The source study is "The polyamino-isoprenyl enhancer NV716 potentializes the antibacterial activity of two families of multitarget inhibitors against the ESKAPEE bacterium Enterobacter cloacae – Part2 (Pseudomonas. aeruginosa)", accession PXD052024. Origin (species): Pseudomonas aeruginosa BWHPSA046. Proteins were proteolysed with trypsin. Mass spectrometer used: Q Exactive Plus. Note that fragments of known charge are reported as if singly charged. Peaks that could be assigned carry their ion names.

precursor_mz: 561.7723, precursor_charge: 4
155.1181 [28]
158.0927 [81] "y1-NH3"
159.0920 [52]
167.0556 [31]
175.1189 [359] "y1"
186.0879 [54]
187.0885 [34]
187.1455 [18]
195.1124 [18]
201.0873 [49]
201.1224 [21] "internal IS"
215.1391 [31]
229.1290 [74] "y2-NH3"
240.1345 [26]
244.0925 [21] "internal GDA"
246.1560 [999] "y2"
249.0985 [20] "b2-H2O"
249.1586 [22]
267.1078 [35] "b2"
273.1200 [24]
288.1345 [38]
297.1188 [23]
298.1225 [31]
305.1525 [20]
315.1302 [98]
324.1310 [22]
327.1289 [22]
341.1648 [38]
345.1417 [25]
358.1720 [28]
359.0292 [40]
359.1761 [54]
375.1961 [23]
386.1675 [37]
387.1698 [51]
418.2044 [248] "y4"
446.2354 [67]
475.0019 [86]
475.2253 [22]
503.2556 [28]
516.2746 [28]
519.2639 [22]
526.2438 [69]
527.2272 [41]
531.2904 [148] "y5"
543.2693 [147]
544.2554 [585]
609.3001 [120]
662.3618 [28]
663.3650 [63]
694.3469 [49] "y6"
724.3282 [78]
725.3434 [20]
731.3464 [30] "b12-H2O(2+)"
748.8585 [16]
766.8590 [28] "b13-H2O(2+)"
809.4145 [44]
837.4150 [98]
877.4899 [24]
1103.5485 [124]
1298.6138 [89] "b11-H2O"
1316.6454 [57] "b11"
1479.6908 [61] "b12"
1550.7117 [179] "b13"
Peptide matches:
1) EHSDKPLH[+57.0215]DISYAYLGDAR	unlikely, 15%
2) EHSD[+57.0215]KPLHDISYAYLGDAR	unlikely, 5%
3) EHSDKPLHD[+57.0215]ISYAYLGDAR	unlikely, 5%
4) [+57.0215]-EHSDKPLHDISYAYLGDAR	unlikely, 5%
Positional isomers that this scan does not fully resolve.